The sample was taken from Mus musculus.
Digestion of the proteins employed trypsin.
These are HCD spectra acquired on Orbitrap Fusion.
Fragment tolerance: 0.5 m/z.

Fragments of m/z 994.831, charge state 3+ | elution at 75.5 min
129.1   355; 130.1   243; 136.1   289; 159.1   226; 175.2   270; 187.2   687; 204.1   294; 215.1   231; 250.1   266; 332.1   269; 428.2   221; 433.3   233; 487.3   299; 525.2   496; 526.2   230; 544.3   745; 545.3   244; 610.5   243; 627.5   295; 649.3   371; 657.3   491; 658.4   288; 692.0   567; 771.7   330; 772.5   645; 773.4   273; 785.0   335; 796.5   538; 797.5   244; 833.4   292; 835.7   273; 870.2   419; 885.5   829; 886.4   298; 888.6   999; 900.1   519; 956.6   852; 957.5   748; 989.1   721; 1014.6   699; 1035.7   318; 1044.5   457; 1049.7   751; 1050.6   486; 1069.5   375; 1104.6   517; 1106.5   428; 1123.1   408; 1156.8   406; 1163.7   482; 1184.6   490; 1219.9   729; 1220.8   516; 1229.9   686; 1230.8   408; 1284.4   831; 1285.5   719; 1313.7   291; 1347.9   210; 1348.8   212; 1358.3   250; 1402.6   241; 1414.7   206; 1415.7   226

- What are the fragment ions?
  175.2: y1, 487.3: y4, 544.3: y5, 657.3: y6, 772.5: y7, 885.5: y8, 956.6: y9, 1069.5: y10, 1184.6: y11, 1313.7: y12, 1414.7: y13, 1284.4: y23(2+), 627.5: b11(2+), 692.0: b12(2+), 785.0: b13(2+), 835.7: b14(2+), 900.1: b15(2+), 1049.7: b18(2+), 1106.5: b19(2+), 1163.7: b20(2+), 989.1: precursor-18(3+), 159.1: W immonium, 545.3: y5 13C, 773.4: y7 13C, 886.4: y8 13C, 1415.7: y13 13C

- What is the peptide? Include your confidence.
  WTKPMRAGPEVEWTEDLALDLGPQSR [confident]

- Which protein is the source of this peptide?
  Phospholipid transfer protein C2CD2L (C2cd2l, Q80X80), residues 322 to 347.

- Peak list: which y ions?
  y1, y4, y5, y6, y7, y8, y9, y10, y11, y12, y13 and y23.

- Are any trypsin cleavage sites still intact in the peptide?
  1; cleavage was missed after R6.